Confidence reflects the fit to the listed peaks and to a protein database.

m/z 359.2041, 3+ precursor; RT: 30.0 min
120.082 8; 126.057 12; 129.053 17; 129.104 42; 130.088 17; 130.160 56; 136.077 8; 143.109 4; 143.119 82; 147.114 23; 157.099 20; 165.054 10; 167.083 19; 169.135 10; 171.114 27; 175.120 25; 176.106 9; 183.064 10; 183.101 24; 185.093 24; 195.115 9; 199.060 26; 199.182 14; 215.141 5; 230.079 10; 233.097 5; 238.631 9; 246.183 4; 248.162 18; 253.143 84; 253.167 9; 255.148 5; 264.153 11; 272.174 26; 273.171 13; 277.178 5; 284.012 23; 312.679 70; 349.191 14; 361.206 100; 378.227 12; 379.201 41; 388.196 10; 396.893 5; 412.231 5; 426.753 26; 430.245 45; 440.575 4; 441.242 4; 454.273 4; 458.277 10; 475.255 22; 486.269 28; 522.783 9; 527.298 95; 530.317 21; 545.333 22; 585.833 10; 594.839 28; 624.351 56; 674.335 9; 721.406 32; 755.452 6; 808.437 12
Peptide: AVPSPPPASPR - 0.99
Share of listed intensity explained: 50%
Bonds covered: 8 of 10
Source protein: Serine protease HTRA2, mitochondrial (HTRA2, O43464)
Organism: Homo sapiens
Precursor neutral mass: 1074.590 Da
Order taken from the database: A1-V2, A8-S9
Fragment assignments:
| m/z | ion |
|---|---|
| 175.120 | y1 |
| 272.174 | y2 |
| 430.245 | y4 |
| 527.298 | y5 |
| 264.153 | y5++ |
| 624.351 | y6 |
| 312.679 | y6++ |
| 721.406 | y7 |
| 361.206 | y7++ |
| 808.437 | y8 |
| 171.114 | b2 |
| 255.148 | y2-NH3 |
| 412.231 | y4-H2O |
| 143.119 | a2 |
| 157.099 | PS-CO internal |
| 167.083 | PS-H2O internal |
| 185.093 | PS internal |
| 195.115 | PP internal |
| 379.201 | PSPP internal |

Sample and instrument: This one is from Homo sapiens. Fragmentation = HCD.